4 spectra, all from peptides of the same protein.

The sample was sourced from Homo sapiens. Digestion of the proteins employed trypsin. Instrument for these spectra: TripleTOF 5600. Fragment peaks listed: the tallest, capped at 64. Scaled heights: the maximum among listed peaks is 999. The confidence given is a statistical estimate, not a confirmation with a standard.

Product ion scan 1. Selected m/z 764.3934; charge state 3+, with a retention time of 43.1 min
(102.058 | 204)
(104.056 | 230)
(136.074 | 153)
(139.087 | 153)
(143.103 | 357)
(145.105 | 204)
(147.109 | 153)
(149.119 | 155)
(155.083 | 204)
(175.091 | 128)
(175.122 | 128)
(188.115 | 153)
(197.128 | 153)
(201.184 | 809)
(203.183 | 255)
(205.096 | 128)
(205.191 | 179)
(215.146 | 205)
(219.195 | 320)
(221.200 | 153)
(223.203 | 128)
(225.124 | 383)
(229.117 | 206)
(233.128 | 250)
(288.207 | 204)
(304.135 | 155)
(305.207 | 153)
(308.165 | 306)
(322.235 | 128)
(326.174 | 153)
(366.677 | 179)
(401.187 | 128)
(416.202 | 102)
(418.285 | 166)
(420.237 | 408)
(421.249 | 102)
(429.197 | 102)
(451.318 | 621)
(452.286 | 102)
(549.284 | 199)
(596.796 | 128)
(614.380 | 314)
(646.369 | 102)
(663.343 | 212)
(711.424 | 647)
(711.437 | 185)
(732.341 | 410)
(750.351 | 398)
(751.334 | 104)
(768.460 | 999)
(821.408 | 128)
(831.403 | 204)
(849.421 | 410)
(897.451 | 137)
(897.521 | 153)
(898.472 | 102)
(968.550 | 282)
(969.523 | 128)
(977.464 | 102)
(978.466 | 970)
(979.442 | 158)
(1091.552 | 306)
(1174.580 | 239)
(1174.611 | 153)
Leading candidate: (itraq8)-DENSVELTMAEGPYK(itraq8) (confident, 99%)
Peak assignments:
768.460 y(4)
978.466 b(6)
451.318 y(1)
732.341 b(4)-H2O
849.421 b(5)
420.237 b(1)
750.351 b(4)
614.380 y(2)
1091.552 b(7)
968.550 y(6)
1174.580 b(8)-H2O
831.403 b(5)-H2O
549.284 b(2)
711.437 y(3)
136.074 immonium Y

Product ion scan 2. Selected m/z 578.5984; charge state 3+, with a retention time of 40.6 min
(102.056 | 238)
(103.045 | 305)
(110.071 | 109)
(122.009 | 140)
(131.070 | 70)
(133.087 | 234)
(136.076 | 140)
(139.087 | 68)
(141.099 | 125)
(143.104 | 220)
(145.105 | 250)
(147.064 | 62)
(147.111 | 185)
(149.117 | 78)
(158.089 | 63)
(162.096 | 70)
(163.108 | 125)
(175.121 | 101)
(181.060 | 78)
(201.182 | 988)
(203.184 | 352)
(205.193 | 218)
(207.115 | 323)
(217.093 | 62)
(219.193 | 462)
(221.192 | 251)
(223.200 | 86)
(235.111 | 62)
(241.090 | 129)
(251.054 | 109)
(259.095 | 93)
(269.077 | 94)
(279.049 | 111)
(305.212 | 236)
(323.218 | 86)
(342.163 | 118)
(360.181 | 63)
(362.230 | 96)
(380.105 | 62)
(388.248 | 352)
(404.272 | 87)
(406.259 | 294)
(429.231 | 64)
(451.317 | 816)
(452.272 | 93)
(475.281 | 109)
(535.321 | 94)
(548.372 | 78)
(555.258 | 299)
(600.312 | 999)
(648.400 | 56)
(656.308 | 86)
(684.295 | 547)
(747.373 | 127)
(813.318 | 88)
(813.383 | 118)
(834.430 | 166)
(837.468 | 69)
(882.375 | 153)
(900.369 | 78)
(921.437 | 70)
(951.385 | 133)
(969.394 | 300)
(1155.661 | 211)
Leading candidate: (itraq8)-TC(mmts)EESSFC(mmts)K(itraq8) (confident, 99%)
Peak assignments:
600.312 y(2)
451.317 y(1)
684.295 b(3)
969.394 b(6)-H2O
555.258 b(2)
406.259 b(1)
305.212 cleaved tag
747.373 y(3)
656.308 a(3)
900.369 b(5)
921.437 y(5)

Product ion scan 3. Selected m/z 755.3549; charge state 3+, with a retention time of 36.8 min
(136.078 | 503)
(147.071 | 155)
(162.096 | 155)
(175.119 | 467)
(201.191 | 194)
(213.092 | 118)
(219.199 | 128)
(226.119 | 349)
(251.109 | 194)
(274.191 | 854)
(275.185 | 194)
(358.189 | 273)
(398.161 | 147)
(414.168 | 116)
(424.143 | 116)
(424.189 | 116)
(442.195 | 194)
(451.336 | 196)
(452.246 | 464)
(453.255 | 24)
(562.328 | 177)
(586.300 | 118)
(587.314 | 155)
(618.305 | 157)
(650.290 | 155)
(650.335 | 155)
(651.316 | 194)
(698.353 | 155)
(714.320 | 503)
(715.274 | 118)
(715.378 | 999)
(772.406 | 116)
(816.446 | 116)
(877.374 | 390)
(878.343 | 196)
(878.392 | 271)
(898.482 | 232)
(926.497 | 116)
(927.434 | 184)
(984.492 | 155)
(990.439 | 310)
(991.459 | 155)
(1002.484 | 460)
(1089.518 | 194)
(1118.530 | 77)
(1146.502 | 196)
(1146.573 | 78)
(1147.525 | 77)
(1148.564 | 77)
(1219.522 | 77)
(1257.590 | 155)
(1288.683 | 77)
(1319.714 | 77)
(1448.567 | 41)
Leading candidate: (itraq8)-M(ox)M(ox)DYLQGSGETPQTDVR (confident, 99%)
Peak assignments:
715.378 y(6)
274.191 y(2)
136.078 immonium Y
714.320 b(3)
175.119 y(1)
452.246 b(1)
1002.484 y(9)
877.374 b(4)
226.119 int PQ
990.439 b(5)
358.189 y(6) 2+
442.195 int PQTD
1089.518 y(10)
984.492 y(9)-H2O
1257.590 y(12)-NH3
698.353 y(6)-NH3
1118.530 b(6)

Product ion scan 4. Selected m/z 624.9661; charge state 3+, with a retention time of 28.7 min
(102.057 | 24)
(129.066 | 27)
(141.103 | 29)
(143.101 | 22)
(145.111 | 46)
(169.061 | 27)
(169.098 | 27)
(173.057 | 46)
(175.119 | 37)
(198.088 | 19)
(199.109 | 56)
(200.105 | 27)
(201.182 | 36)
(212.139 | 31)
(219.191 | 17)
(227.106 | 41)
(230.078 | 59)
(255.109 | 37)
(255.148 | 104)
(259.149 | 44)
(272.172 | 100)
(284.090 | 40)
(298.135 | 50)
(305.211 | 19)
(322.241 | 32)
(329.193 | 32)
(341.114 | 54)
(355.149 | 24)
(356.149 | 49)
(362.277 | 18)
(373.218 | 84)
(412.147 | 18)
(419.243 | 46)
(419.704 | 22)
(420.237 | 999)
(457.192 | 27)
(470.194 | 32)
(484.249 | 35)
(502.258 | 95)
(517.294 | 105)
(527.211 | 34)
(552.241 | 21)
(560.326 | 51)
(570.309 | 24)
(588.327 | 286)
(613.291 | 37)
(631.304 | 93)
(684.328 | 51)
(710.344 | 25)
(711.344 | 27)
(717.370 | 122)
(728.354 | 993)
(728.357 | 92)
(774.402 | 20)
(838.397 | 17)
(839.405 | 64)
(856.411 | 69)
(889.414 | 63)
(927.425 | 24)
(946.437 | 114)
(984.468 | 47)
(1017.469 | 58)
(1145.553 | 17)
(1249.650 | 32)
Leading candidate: (itraq8)-DPAEGDGAQPEETPR (confident, 99%)
Peak assignments:
420.237 b(1)
588.327 b(3)
717.370 b(4)
946.437 b(7)
517.294 b(2)
255.148 y(2)-NH3
272.172 y(2)
502.258 y(4)
631.304 y(5)
728.357 y(6)
373.218 y(3)
856.411 y(7)
889.414 b(6)
230.078 int GDG
1017.469 b(8)
199.109 int TP
560.326 a(3)
984.468 y(9)
613.291 y(5)-H2O
175.119 y(1)
484.249 y(4)-H2O
527.211 int PAEGDG
141.103 int PA-CO
129.066 int GA
457.192 int PEET
711.344 y(6)-NH3
169.098 int PA
710.344 y(6)-H2O
570.309 b(3)-H2O
419.704 y(7)-H2O 2+
774.402 b(5)
305.211 cleaved tag
1145.553 b(9)
838.397 y(7)-H2O

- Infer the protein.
  Neutral alpha-glucosidase AB (GANAB, Q14697).

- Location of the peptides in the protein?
  TCEESSFCK (40-48), DENSVELTMAEGPYK (134-148), DPAEGDGAQPEETPR (192-206), MMDYLQGSGETPQTDVR (338-354).

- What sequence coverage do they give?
  Coverage 6% (56/944 residues).